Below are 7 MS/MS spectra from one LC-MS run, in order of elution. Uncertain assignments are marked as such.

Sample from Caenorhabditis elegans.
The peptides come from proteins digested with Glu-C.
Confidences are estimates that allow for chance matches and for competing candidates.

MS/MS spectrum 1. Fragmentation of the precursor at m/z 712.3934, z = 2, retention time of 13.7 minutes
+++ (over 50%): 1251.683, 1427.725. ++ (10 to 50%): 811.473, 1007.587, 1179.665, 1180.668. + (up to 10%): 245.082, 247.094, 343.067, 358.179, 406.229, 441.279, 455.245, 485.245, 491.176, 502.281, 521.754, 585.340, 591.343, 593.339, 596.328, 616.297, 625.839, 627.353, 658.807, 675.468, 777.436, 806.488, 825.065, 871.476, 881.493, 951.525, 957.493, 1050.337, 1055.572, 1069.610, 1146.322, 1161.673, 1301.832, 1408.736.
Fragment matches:
b8^2+ 406.229
y4 455.245
b6 596.328
b8 811.473
b10-H2O 951.525
y10 1055.572
b12-H2O 1161.673
b12 1179.665
b12 iso1 1180.668
y12 1251.683
Sequences that fit:
1. ATPVVQKSSAPIPE, 80%

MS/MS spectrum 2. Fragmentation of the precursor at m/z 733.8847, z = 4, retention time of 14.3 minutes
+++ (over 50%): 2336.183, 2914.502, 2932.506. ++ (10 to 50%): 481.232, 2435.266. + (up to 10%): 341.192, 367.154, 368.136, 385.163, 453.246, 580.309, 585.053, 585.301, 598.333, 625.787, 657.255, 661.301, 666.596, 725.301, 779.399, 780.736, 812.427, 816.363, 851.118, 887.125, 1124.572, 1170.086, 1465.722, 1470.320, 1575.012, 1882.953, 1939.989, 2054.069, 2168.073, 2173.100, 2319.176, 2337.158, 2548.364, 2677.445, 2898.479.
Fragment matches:
b4-NH3 481.232
b5-NH3 580.309
y21^3+ 779.399
y22^3+ 812.427
y16 1882.953
y17 1939.989
y18 2054.069
y19 2168.073
b20-H2O 2173.100
y21-NH3 2319.176
y21 2336.183
y22 2435.266
y23 2548.364
p 2932.506
Sequences that fit:
1. QQQIVPANNGDENWKAGLNLPAKDRR, 90%
Cleavages seen: 7 of 25; Protein: ATP-dependent RNA helicase cgh-1 (cgh-1, Q95YF3); Residues: 6-31

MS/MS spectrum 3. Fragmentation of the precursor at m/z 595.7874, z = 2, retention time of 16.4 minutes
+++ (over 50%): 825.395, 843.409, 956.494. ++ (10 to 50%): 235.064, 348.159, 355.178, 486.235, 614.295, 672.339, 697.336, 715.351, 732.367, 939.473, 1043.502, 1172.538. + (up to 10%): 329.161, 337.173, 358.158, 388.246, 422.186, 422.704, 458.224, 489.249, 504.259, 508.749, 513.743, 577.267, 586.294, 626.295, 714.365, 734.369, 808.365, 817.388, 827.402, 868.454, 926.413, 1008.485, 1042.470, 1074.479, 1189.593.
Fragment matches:
y4-H2O 458.224
b4 486.235
b5 614.295
b6-H2O 697.336
b6 715.351
b7-H2O 825.395
b7 843.409
b8-NH3 939.473
b8 956.494
b9 1043.502
Sequences that fit:
1. (+26.02)-LSQMQTQISE, 90%
Cleavages seen: 6 of 9; Protein: Keratin, type II cytoskeletal 1 (KRT1, P04264); Residues: 323-332

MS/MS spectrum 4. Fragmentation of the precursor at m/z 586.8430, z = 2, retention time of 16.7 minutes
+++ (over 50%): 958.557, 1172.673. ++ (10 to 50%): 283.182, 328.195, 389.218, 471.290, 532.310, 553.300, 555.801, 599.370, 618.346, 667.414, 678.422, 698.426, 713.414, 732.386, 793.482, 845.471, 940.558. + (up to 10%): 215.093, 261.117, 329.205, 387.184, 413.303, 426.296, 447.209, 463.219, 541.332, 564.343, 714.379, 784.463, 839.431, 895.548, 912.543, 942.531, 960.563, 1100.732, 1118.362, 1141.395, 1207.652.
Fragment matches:
y6 618.346
b7 713.414
y7-H2O 714.379
y7 732.386
b8 784.463
y8 845.471
b9 912.543
y9-H2O 940.558
y9 958.557
Sequences that fit:
1. TILLNSAAKLE, 99%
Cleavages seen: 7 of 10; Protein: Large ribosomal subunit protein mL37 (mrpl-37, O18199); Residues: 125-135

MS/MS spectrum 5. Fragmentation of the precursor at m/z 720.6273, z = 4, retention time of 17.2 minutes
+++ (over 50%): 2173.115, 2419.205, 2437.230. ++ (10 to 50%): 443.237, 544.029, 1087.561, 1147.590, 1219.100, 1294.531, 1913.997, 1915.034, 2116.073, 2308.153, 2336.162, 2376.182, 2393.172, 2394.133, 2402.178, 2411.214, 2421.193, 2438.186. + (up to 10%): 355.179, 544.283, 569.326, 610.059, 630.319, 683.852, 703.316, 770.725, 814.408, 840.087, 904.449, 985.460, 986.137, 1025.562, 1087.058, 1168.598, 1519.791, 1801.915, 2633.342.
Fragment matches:
b10^2+ 569.326
b20^2+ 1087.058
b21^2+ 1168.598
b22^2+ 1219.100
b13 1519.791
b16 1801.915
b17 1915.034
b19 2116.073
b20 2173.115
b21 2336.162
b22-H2O 2419.205
b22 2437.230
b24 2633.342
Sequences that fit:
1. ARTFHAQVIIMNHPGQISNGYTPVLD, 85%
Cleavages seen: 9 of 25; Protein: Elongation factor 1-alpha (eef-1A.1, P53013); Residues: 337-362

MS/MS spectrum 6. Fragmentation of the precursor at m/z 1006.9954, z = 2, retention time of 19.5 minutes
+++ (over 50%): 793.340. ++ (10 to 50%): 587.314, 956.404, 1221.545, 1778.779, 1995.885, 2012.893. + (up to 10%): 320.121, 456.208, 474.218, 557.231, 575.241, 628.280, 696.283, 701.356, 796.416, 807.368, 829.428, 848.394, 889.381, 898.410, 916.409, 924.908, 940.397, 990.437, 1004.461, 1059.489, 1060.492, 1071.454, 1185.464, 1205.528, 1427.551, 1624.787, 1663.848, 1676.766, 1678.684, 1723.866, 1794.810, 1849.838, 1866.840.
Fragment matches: -
Sequences that fit: unassigned

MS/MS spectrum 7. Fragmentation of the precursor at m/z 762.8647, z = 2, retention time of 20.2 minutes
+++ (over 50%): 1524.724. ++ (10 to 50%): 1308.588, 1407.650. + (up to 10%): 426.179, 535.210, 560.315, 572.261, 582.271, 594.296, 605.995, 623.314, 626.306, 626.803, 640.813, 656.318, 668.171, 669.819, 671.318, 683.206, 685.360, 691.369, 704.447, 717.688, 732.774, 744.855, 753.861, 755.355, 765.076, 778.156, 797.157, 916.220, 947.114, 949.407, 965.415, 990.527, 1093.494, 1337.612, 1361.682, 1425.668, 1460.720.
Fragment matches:
b5 535.210
y5 560.315
y10^2+ 626.306
y11^2+ 669.819
p-H2O^2+ 753.861
b8 965.415
y8 990.527
b9 1093.494
b12 1407.650
y12 1425.668
p 1524.724
Sequences that fit:
1. VSSNM(+15.99)PWFKGWAV, 99%
Cleavages seen: 7 of 12; Protein: Elongation factor 1-alpha (eef-1A.1, P53013); Residues: 204-216